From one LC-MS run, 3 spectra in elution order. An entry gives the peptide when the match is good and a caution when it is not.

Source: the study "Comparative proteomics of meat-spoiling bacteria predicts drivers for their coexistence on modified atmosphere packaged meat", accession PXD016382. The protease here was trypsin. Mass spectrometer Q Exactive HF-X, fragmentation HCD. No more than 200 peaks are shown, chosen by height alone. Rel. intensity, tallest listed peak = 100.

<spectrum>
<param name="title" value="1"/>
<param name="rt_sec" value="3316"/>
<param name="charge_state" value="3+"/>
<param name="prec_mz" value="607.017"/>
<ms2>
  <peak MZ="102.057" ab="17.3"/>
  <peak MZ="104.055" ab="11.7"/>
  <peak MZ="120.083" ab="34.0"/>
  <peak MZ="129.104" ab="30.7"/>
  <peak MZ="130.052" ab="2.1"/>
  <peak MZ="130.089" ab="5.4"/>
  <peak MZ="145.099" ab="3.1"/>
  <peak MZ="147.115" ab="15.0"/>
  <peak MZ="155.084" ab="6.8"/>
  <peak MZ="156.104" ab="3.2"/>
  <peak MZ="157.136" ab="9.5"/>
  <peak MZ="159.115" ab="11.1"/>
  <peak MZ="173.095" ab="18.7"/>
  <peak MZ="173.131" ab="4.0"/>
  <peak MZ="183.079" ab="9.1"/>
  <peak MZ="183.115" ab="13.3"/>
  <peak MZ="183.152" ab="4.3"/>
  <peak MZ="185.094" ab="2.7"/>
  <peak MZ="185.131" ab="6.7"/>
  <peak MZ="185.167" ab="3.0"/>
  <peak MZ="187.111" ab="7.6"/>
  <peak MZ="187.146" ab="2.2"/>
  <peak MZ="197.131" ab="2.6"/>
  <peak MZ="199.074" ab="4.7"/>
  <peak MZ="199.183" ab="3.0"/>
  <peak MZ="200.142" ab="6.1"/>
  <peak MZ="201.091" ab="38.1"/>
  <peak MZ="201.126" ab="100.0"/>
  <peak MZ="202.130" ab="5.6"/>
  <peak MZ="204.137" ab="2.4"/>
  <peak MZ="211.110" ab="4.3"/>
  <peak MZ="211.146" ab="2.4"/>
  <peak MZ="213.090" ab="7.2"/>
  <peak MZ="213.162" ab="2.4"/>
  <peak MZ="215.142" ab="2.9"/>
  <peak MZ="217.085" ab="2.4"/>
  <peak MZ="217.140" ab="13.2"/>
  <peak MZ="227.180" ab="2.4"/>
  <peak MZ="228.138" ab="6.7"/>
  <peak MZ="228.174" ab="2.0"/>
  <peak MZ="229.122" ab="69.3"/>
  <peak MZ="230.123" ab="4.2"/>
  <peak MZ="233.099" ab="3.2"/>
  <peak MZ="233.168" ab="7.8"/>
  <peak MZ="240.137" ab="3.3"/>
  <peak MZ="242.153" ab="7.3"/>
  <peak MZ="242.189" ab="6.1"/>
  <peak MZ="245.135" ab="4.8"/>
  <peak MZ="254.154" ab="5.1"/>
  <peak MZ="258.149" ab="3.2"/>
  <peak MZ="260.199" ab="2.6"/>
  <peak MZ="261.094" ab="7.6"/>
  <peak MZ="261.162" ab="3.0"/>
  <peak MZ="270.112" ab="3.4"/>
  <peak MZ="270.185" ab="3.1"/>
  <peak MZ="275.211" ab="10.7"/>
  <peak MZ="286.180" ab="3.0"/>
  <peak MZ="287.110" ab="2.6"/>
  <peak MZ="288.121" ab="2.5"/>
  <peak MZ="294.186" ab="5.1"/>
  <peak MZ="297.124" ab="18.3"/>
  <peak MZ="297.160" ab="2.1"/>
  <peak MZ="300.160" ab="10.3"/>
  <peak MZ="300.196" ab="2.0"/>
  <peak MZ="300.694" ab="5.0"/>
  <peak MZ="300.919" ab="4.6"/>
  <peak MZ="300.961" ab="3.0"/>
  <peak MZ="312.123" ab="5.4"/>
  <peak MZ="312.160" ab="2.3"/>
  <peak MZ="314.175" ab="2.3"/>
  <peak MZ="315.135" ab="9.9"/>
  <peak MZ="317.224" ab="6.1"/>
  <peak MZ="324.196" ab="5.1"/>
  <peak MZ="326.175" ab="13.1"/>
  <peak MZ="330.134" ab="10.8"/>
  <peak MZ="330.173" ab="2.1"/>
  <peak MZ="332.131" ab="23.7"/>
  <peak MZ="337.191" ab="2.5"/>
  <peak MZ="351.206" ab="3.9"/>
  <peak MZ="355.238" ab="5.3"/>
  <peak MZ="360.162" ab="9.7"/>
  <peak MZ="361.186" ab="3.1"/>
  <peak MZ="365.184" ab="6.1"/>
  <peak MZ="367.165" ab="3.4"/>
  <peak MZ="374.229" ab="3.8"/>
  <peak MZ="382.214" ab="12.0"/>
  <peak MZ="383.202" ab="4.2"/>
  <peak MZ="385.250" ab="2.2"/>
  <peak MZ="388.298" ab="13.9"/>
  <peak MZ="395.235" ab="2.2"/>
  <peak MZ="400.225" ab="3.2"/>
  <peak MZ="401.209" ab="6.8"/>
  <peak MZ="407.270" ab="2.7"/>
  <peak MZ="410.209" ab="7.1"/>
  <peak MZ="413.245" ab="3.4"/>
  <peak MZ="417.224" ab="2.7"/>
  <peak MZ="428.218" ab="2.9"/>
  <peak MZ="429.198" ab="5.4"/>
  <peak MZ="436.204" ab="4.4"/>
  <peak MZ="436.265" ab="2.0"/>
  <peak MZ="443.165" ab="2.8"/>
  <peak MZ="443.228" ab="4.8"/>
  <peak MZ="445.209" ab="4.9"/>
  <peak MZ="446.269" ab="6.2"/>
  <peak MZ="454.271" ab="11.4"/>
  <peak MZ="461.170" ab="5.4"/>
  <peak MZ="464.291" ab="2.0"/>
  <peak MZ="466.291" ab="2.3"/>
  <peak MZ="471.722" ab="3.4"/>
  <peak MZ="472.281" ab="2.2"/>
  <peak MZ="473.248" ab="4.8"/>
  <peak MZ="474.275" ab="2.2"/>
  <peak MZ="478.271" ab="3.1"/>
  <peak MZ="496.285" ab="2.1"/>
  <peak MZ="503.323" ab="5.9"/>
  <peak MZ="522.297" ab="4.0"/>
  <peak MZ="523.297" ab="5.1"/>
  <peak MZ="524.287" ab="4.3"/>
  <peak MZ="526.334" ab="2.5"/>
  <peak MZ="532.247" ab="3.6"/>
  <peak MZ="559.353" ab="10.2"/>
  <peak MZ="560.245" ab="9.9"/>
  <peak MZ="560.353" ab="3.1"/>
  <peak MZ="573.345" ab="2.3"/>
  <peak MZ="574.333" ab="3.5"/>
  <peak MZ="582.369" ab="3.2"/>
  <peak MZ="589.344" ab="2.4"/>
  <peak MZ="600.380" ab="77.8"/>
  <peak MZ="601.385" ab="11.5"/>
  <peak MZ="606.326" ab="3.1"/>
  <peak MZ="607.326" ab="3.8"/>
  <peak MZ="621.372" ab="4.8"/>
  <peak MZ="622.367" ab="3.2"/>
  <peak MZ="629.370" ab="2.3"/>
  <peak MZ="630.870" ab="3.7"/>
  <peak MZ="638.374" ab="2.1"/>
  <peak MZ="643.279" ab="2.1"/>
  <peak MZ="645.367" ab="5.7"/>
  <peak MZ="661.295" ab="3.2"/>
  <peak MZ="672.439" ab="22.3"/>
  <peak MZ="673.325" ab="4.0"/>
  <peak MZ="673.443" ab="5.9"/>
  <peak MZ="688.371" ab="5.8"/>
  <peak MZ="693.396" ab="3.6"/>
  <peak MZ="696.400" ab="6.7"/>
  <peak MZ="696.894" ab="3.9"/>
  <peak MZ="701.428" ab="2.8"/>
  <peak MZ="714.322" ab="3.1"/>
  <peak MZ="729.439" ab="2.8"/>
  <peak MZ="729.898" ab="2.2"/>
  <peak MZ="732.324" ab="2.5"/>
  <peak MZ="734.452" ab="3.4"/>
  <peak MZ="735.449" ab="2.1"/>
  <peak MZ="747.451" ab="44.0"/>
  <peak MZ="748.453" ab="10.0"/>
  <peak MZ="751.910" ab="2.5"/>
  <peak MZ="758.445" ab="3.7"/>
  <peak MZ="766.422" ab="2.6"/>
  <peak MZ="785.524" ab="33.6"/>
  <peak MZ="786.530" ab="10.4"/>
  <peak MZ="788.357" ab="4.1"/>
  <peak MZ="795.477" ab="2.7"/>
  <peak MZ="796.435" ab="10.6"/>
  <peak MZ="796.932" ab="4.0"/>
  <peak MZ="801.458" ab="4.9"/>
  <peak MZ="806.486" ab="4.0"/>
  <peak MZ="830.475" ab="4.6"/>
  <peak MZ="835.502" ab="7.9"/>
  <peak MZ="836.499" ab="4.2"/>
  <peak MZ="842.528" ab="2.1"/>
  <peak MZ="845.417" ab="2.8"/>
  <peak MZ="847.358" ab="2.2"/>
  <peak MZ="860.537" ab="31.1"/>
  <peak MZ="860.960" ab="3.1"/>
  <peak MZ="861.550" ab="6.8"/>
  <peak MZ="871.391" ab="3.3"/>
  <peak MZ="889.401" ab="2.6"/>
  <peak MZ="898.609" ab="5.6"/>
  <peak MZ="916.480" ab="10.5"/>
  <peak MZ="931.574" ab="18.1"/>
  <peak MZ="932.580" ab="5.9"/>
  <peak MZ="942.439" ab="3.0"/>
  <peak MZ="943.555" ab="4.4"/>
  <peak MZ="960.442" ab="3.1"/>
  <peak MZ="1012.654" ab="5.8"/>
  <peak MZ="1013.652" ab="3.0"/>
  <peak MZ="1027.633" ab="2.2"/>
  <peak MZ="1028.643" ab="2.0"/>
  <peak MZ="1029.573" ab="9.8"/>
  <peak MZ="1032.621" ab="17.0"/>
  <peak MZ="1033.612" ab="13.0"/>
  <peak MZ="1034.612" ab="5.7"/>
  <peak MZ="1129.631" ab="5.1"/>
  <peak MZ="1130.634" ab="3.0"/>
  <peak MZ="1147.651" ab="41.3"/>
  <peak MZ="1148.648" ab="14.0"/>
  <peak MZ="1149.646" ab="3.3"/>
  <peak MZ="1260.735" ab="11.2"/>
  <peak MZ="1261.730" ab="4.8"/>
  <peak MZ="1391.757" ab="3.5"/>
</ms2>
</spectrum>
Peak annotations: nothing assigned
Ranked matches: no confident match

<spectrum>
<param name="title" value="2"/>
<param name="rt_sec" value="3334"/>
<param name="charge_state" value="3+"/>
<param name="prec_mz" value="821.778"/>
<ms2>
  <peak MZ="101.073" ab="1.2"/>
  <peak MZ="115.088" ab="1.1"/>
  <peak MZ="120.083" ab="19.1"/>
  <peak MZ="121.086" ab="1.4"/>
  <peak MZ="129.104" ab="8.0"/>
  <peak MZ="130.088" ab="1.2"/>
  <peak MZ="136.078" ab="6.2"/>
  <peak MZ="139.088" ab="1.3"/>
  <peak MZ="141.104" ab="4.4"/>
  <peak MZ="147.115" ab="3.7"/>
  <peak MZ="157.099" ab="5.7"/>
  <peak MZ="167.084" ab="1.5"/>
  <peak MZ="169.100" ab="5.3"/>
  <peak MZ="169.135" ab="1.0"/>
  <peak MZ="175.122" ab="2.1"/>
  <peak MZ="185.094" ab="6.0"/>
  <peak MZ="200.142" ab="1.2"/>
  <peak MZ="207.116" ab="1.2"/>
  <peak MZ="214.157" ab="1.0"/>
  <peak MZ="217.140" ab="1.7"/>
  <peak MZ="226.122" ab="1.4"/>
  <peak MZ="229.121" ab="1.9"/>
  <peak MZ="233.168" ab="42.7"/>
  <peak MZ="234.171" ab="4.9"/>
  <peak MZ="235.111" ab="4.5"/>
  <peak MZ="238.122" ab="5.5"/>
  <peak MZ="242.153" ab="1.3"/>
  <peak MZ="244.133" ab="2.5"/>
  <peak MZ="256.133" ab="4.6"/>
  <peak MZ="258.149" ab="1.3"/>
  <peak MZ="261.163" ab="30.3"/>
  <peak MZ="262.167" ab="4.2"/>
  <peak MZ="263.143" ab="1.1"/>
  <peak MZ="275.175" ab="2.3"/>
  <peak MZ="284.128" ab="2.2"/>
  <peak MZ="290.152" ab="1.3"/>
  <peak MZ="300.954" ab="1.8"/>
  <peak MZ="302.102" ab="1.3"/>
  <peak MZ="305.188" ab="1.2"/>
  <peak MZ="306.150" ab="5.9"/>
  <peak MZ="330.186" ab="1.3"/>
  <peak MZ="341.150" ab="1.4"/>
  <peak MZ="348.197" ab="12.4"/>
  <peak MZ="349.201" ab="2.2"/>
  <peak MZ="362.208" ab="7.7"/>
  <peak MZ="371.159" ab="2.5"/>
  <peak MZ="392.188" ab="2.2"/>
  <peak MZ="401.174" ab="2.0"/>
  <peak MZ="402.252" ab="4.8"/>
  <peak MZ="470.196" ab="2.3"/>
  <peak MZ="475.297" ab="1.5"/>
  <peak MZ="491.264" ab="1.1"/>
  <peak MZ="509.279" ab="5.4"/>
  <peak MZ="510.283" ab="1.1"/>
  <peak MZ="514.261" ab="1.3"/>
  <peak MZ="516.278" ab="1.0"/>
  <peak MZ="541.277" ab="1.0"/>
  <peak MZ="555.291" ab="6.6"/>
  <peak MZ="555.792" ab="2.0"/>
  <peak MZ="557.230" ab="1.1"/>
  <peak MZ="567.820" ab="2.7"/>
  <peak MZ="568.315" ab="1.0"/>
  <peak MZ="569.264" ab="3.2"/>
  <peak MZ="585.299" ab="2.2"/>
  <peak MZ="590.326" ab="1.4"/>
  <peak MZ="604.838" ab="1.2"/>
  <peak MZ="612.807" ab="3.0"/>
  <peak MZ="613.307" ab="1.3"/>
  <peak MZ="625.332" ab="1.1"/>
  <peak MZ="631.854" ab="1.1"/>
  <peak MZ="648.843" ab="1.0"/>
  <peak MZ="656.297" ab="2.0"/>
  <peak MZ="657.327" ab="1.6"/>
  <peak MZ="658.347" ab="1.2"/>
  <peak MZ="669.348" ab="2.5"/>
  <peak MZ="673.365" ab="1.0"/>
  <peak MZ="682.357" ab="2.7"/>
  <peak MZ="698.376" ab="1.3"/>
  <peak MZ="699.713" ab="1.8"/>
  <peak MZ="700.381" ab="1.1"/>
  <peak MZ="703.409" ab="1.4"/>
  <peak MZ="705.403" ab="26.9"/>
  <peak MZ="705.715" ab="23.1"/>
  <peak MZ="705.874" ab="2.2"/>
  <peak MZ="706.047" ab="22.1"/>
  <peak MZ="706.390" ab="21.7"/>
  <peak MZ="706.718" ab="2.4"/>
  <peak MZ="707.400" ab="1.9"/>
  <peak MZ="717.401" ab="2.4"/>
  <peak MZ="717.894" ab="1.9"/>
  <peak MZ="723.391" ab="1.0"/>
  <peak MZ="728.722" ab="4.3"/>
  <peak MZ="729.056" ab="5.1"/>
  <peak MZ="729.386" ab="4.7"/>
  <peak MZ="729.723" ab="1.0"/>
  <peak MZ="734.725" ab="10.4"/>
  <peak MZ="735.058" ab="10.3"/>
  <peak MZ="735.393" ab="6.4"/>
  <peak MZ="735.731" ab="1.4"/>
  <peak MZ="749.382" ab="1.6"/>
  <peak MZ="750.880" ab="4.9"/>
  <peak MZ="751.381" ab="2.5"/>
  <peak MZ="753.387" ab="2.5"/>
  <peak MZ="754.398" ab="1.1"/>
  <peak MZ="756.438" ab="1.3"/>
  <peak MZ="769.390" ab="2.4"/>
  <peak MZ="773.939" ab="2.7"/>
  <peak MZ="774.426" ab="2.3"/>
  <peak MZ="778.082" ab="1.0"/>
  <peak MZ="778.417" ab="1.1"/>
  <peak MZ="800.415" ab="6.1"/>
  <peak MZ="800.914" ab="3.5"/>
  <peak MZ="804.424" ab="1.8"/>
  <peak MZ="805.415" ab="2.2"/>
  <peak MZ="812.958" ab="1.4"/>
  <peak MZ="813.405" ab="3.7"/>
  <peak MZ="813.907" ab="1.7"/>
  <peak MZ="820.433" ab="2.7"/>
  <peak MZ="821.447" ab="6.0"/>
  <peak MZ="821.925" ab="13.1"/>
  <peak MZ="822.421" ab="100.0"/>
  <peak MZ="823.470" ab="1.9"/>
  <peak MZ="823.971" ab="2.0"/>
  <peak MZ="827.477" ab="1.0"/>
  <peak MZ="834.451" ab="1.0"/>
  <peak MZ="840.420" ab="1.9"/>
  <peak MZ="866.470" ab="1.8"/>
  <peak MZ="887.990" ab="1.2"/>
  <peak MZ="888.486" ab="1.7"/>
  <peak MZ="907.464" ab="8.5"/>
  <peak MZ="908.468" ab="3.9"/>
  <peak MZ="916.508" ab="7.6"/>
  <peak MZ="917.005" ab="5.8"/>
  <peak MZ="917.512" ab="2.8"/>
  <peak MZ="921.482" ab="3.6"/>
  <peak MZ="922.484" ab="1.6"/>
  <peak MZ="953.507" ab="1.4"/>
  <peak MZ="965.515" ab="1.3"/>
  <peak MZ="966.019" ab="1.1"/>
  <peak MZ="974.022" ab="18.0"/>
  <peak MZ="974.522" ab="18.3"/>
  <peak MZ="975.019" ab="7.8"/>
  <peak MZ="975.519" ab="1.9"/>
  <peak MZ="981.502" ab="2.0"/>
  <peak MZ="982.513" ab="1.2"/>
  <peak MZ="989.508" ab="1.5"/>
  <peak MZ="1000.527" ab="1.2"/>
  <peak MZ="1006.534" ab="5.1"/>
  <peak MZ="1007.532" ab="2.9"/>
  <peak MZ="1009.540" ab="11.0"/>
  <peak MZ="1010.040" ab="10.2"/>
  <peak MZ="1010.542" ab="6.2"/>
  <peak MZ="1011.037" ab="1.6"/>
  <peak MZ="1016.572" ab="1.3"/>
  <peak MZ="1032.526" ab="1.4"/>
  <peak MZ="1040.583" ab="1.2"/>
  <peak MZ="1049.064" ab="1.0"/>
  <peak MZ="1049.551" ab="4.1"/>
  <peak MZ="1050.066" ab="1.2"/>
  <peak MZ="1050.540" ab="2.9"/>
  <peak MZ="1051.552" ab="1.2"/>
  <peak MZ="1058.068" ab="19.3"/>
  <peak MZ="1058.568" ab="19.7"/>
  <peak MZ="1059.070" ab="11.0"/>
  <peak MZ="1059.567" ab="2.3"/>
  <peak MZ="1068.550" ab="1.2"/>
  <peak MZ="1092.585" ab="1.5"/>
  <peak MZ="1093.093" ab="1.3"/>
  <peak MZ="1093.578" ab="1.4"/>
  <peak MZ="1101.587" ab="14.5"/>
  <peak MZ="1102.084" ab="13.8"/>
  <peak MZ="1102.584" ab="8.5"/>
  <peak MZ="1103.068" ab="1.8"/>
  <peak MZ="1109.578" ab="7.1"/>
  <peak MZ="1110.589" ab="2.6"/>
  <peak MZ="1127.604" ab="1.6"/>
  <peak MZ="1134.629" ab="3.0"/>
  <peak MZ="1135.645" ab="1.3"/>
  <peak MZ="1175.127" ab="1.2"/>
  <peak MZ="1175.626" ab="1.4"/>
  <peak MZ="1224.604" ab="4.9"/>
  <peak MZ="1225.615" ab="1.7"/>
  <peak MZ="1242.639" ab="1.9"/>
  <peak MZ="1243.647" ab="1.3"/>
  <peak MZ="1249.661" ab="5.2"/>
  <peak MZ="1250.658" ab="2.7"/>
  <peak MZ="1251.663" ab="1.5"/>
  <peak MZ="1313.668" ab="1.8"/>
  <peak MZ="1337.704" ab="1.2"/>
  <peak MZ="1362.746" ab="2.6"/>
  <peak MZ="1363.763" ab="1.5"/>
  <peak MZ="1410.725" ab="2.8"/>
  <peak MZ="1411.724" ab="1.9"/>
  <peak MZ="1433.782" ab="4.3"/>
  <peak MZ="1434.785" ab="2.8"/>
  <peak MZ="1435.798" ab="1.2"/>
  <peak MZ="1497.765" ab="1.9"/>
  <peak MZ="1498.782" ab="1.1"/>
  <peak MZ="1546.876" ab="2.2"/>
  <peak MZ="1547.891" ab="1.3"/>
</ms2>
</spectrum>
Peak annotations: nothing assigned
Ranked matches: unassigned

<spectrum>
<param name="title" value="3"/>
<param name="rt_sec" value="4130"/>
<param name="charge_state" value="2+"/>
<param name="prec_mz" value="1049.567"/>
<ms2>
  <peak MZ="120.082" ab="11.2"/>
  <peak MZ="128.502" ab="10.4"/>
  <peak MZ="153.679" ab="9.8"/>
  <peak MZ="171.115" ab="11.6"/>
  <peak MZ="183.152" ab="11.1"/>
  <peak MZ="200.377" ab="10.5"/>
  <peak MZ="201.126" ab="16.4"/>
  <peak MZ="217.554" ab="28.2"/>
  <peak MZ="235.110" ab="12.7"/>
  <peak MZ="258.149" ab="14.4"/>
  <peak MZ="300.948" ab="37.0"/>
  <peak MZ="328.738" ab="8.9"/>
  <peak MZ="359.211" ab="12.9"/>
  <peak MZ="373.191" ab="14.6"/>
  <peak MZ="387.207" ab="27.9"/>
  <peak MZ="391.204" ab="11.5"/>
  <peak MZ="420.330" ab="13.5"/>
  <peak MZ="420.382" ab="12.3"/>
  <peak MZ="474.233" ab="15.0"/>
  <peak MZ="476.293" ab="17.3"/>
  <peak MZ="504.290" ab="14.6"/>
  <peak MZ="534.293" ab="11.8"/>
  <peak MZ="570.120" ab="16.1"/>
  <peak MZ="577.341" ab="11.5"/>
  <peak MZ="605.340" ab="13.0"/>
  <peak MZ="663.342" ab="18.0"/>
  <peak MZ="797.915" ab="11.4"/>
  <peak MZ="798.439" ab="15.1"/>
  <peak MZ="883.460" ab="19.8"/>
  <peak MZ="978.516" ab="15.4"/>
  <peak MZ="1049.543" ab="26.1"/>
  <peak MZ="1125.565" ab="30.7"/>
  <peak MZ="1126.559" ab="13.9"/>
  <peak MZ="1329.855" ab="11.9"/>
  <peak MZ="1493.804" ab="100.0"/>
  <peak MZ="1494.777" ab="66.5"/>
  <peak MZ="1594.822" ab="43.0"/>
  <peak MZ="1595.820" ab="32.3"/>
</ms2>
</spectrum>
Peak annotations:
- 534.293: y6
- 663.342: y7
- 978.516: y10
- 1125.565: y11
- 1493.804: y15
- 1594.822: y16
- 797.915: y16²⁺
- 171.115: b2
- 258.149: b3
- 504.290: b5
- 605.340: b6
- 387.207: b4-H2O
- 476.293: a5
- 577.341: a6
- 120.082: F immonium
- 1126.559: y11+i
- 1595.820: y16+i
Ranked matches: {"GISFVTPTGIFMAIEGGSSVK": "90%"}
Mods: none; Explained intensity: 51%